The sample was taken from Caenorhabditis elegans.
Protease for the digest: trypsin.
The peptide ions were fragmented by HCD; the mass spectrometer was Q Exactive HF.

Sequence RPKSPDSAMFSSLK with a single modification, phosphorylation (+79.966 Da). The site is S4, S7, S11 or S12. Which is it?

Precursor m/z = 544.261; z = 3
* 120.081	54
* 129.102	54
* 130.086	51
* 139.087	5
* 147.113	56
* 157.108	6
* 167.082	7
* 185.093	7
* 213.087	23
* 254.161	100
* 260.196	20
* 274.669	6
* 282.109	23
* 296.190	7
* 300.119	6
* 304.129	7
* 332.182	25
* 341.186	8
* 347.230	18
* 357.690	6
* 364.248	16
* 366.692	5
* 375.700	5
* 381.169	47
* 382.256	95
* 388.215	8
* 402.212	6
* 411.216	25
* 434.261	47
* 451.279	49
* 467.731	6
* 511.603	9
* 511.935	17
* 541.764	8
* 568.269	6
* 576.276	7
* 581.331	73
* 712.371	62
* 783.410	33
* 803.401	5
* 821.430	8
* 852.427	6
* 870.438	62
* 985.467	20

Answer: S4 (RPKS(ph)PDSAMFSSLK). S4, not S7, is consistent with b6++ at 381.169, y8 at 870.438 and y9 at 985.467. When tested against y5 at 581.331, y6 at 712.371 and y8 at 870.438, the placement at S4 holds and the placement at S11 does not. The fragment evidence, y5 at 581.331, y6 at 712.371 and y8 at 870.438, agrees with S4 but not with S12.

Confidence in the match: 99%
Marked peaks: 147.113 -> y1 | 260.196 -> y2 | 347.230 -> y3 | 434.261 -> y4 | 581.331 -> y5 | 712.371 -> y6 | 783.410 -> y7 | 870.438 -> y8 | 985.467 -> y9 | 541.764 -> y10++ | 254.161 -> b2 | 382.256 -> b3 | 381.169 -> b6++ | 129.102 -> y1-H2O | 130.086 -> y1-NH3 | 852.427 -> y8-H2O | 576.276 -> y11-H3PO4++ | 364.248 -> b3-H2O | 451.279 -> b4-H3PO4 | 274.669 -> b5-H3PO4++ | 332.182 -> b6-H3PO4++ | 375.700 -> b7-H3PO4++ | 821.430 -> b8-H3PO4 | 411.216 -> b8-H3PO4++ | 511.603 -> prec-H3PO4+++ | 185.093 -> int. PD-CO | 213.087 -> int. PD | 282.109 -> int. PDS-H2O | 300.119 -> int. PDS | 120.081 -> imm F